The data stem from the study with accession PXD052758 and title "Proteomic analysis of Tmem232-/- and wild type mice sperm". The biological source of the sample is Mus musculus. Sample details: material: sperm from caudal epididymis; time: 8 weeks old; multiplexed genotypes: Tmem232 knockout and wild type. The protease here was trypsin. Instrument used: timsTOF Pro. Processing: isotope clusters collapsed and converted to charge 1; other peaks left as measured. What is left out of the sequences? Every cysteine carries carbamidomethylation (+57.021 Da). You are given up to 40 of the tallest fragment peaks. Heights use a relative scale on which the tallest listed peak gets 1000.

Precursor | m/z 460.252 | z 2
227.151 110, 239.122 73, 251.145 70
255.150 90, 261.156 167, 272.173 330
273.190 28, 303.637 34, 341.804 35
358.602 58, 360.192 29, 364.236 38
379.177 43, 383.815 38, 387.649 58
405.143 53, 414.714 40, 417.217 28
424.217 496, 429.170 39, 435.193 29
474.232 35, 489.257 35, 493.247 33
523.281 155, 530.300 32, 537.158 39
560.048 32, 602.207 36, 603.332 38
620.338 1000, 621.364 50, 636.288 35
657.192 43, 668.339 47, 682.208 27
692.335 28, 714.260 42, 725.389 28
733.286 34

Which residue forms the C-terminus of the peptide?
Lysine [K].

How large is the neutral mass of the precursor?
That works out to 918.489 Da: (m/z − 1.00728) × 2.

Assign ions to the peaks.
261.156 (y3), 424.217 (y4), 523.281 (y5), 620.338 (y6), 272.173 (a2), 360.192 (internal PVY), 474.232 (internal PVYGG)

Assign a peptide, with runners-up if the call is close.
WIPVYGGK
Probability correct: 0.95

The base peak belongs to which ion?
The ion y6 gives the peak at m/z 620.338; it corresponds to the last 6 residues (PVYGGK), charge 1+.

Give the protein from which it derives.
Collagen alpha-1(XIV) chain (Col14a1, Q80X19), residues 659 to 666.